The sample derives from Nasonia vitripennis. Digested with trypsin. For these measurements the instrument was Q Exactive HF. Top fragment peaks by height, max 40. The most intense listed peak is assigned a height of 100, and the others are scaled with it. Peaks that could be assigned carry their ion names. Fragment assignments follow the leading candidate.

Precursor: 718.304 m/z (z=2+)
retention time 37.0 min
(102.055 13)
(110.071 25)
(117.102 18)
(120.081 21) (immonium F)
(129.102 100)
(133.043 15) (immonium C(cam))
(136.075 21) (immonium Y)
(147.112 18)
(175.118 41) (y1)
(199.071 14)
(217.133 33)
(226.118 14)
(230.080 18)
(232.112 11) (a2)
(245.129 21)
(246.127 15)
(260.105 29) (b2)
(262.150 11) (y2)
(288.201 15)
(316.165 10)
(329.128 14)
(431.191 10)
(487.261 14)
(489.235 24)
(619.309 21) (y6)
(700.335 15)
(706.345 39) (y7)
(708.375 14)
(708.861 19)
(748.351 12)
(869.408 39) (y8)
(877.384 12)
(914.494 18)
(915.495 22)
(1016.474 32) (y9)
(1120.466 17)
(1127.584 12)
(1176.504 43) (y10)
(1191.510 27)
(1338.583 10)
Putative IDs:
1. VC(+57.02)C(+57.02)FYSGNSVSR (0.90)
Modified residues: carbamidomethylation on C2 and carbamidomethylation on C3 | Chemical formula: C59H90N18O20S2 | Calculated monoisotopic mass: 1434.6020 Da | Bond coverage: 7 of 11 | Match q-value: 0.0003 | Taxon: Nasonia vitripennis | Stretches of unproven order: V1-C2, G7-V10